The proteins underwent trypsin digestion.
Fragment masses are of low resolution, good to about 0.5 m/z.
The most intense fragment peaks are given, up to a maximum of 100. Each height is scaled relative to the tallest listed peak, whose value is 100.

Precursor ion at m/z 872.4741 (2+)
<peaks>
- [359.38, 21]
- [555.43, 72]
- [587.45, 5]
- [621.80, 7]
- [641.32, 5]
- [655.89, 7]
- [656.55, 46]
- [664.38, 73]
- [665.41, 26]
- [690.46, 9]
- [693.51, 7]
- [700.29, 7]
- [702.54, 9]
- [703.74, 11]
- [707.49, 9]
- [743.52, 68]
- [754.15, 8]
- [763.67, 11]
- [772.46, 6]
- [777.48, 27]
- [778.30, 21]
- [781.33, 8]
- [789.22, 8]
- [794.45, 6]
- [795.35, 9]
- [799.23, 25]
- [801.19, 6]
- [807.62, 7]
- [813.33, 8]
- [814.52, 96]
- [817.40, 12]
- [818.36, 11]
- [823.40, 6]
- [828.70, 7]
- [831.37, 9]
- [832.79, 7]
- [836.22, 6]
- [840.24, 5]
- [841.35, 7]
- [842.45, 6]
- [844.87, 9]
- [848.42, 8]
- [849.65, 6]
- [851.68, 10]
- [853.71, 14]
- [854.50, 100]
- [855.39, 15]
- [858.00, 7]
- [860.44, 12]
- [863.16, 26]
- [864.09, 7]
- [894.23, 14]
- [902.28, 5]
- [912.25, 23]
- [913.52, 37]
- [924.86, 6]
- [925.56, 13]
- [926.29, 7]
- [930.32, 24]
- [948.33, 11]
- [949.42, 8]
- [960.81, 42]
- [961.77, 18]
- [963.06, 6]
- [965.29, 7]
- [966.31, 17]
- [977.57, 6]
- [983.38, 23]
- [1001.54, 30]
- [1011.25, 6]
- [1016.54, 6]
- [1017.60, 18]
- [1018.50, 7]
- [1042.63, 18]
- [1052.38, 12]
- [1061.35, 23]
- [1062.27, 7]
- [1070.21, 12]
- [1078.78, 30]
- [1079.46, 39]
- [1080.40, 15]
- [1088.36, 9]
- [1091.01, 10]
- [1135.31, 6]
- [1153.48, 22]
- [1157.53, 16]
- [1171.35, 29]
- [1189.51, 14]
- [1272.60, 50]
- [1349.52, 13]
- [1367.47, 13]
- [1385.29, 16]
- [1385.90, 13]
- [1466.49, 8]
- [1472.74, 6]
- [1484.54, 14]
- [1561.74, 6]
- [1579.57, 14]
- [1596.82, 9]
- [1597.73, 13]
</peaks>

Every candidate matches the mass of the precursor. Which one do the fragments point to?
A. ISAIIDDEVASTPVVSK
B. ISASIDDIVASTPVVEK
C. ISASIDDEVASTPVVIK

C, that is, ISASIDDEVASTPVVIK. b and y ions matched to peaks: 4 for A, 11 for B and 22 for C.

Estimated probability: 0.99
Ions assigned:
359.38	y3 or b4
555.43	y5
587.45	b6
656.55	y6
693.51	y13^2+
702.54	b7
743.52	y7
772.46	y15^2+
813.33	b8-H2O
814.52	y8
831.37	b8
913.52	y9
930.32	b9
983.38	b10-H2O
1001.54	b10
1042.63	y10
1088.36	b11
1157.53	y11
1189.51	b12
1272.60	y12
1385.90	y13 or b14
1472.74	y14
1597.73	b16